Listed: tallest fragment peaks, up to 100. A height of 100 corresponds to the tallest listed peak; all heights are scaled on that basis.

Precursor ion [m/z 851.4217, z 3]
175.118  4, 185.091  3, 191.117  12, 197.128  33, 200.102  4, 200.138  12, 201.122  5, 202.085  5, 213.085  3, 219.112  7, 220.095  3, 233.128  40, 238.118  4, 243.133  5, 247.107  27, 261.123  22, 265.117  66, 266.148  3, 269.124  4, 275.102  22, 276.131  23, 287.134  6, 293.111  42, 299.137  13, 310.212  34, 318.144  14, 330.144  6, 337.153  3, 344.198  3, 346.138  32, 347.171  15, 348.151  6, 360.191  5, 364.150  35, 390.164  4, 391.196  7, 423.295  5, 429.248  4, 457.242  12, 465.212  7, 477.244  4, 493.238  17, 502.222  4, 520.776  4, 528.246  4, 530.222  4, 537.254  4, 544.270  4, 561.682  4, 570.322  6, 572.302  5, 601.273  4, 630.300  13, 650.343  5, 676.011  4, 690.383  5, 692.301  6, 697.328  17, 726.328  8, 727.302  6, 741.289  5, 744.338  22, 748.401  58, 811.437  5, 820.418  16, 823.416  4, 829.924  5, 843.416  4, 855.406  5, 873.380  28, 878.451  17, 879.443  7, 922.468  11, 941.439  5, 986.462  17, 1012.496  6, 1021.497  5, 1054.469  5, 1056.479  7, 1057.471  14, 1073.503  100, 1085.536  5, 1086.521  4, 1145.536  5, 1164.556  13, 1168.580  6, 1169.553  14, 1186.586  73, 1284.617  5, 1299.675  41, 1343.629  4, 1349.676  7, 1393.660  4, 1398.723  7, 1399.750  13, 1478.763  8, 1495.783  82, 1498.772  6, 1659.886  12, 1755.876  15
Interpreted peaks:
m/z 1073.50: y9
m/z 1495.78: y13
m/z 1186.59: y10
m/z 265.12: a2
m/z 748.40: y13(2+)
m/z 293.11: b2
m/z 1299.68: y11
m/z 233.13: PY-CO internal
m/z 364.15: b3
m/z 310.21: PVI internal
m/z 197.13: PV internal
m/z 346.14: b3-H2O
m/z 873.38: y7
m/z 276.13: FQ internal
m/z 275.10: b2-H2O
m/z 261.12: PY internal
m/z 744.34: y6
m/z 878.45: y15(2+)
m/z 986.46: y8
m/z 493.24: y4
m/z 1755.88: y15
m/z 347.17: AFQ internal
m/z 1169.55: y10-NH3
m/z 1057.47: b9
m/z 630.30: y5
m/z 457.24: PYPV internal
m/z 191.12: AF-CO internal
m/z 726.33: y6-H2O
m/z 1478.76: y13-NH3
m/z 219.11: AF internal
m/z 1398.72: y12
m/z 1056.48: y9-NH3
m/z 1012.50: y18-H2O(2+)
m/z 1168.58: y10-H2O
m/z 692.30: b6-H2O
m/z 287.13: QAS internal
m/z 570.32: PYPVI internal
m/z 348.15: SPY internal
m/z 727.30: y6-NH3
m/z 330.14: SPY-H2O internal
m/z 201.12: LS internal
m/z 423.30: PVIL internal
m/z 1145.54: b20-NH3(2+)
m/z 650.34: y11(2+)
m/z 829.92: y14(2+)
m/z 243.13: IE internal
m/z 1021.50: b18-H2O(2+)
m/z 360.19: YPV internal
m/z 269.12: QAS-H2O internal
m/z 1086.52: y19-NH3(2+)
m/z 537.25: y9(2+)
m/z 528.25: y9-H2O(2+)
m/z 200.10: QA internal
m/z 238.12: y4-H2O(2+)
m/z 185.09: SP internal
Peptide candidates:
1) EYAFQASPYPVILSIENHC[+57.0215]SVK, probability 0.99
Modified residues: carbamidomethylation on C19 | Calculated monoisotopic mass: 2551.2417 Da | Mass error: +0.6 ppm | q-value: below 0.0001 | Order taken from the database: E1-Y2, F4-S7, C19-K22

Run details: The sample under study is from Mytilus edulis. Sample details: material: digestive gland mitochondria; extract: phosphoprotein enrichment; treatment: hypoxia-reoxygenation (10 min anoxia, 15 min reoxygenation). Digestion was done with trypsin. Instrument: Q Exactive.